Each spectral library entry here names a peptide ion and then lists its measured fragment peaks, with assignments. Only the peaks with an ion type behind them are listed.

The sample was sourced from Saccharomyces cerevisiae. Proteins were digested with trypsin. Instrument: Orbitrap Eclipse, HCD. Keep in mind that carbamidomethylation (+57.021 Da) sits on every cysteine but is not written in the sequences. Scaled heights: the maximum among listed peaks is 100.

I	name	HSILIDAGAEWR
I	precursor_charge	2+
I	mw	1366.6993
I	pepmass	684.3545
#peak_mz	I	ion
175.118	13	y1
197.101	12	a2
225.097	99	b2
320.167	12	b3-18
338.182	35	b3
361.197	36	y2
433.254	11	b4-18
451.266	40	b4
618.300	17	y5
675.350	87	p-18^2
679.374	14	b6
689.335	70	y6
804.362	58	y7
917.445	69	y8
1007.517	11	b10
1030.527	87	y9
1143.610	100	y10
1230.643	87	y11
Assignment confidence: almost certain, 99%

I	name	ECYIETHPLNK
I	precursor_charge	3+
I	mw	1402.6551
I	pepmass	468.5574
#peak_mz	I	ion
261.155	21	y2
272.069	34	b2-18
410.719	42	y7-18^2
471.291	100	y4
476.264	21	y8^2
709.390	23	y6
820.429	18	y7-18
838.439	56	y7
Assignment confidence: almost certain, 99%